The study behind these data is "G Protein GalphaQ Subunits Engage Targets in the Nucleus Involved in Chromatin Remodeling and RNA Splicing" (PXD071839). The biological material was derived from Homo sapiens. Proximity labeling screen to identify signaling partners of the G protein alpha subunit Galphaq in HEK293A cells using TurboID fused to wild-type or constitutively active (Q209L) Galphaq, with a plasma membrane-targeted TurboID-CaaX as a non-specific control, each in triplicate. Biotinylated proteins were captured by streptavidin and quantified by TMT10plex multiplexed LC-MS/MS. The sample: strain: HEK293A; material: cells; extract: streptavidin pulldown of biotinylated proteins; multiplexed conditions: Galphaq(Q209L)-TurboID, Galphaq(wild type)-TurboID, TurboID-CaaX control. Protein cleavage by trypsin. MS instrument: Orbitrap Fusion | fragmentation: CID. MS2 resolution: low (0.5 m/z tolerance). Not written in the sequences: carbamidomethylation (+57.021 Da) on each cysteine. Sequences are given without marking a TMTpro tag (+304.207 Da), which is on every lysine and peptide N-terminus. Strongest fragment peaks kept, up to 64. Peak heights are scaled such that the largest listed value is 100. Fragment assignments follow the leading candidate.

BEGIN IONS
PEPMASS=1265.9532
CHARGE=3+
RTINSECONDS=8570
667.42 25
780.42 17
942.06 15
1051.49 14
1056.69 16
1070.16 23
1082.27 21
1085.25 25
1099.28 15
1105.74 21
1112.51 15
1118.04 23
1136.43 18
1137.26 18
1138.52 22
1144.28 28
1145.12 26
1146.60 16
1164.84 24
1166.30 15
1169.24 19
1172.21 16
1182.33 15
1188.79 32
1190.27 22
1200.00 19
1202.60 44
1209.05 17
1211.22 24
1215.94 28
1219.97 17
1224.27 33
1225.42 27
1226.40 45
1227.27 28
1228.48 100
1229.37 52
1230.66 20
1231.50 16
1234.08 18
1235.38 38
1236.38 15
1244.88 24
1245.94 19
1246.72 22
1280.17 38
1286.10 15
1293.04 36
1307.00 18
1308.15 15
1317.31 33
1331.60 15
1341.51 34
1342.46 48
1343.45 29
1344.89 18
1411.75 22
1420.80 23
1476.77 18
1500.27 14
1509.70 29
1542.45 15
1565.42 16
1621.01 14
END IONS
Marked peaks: 667.42: y3, 780.42: y4, 1056.69: y6, 1228.48: y8, 1341.51: y9, 942.06: y14^2, 1144.28: y18^2, 1209.05: y19^2, 1051.49: b7, 1509.70: b11, 1565.42: b26^2, 1146.60: b8-H2O, 1070.16: b17-H2O^2, 1229.37: y8 isotope
Peptide matches:
  VNESTESLTDEGTDMNEGQLLGDFEIESK: very likely, 90%
Modifications: only the fixed ones
Chemical formula: C147[13C]14H257N35[15N]4O63S
Precursor mass error: +5.3 ppm
Explained intensity: 26%
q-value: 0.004
Organism: Homo sapiens
Measured neutral mass: 3794.838 Da